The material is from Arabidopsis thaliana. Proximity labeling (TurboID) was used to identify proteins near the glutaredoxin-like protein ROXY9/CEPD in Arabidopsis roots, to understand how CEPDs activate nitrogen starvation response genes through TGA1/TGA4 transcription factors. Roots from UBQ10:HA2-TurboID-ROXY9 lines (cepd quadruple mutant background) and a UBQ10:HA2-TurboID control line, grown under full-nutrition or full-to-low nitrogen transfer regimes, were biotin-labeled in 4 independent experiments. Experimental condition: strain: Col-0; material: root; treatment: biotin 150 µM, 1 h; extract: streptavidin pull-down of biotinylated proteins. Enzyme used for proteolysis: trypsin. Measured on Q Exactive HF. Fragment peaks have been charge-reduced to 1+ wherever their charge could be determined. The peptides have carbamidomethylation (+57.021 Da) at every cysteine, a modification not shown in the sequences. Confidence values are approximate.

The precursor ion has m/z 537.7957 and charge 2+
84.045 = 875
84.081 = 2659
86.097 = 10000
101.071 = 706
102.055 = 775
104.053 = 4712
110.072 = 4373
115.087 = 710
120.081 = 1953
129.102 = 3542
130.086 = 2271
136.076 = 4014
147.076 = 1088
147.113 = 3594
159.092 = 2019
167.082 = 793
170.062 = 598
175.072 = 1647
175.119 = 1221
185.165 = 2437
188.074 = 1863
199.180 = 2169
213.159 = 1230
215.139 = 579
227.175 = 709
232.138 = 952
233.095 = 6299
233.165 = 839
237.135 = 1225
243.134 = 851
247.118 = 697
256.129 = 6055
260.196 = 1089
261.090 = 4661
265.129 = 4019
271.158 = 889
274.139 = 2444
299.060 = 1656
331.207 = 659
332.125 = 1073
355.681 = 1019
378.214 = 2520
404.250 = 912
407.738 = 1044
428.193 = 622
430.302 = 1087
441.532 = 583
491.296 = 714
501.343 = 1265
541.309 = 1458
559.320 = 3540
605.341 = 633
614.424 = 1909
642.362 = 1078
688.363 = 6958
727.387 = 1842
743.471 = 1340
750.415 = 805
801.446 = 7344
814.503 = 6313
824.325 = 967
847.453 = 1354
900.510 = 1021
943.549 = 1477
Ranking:
* MEAEIAGLLK, 99%
Mods: none
Calculated mass: 1073.5791 Da
Precursor error: -2.1 ppm
Share of listed intensity explained: 40%
Bond coverage: 8 of 9
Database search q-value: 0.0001
Protein: Protein OBERON 3 (OBE3, Q94B71)
Position in protein: 714-723
Fragment ions: 147.113 is y1, 260.196 is y2, 430.302 is y4, 501.343 is y5, 614.424 is y6, 743.471 is y7, 814.503 is y8, 943.549 is y9, 261.090 is b2, 332.125 is b3, 129.102 is y1-18, 130.086 is y1-17, 233.095 is a2, 84.045 is imm E-18, 84.081 is imm K-17, 86.097 is imm L/I, 102.055 is imm E, 104.053 is imm M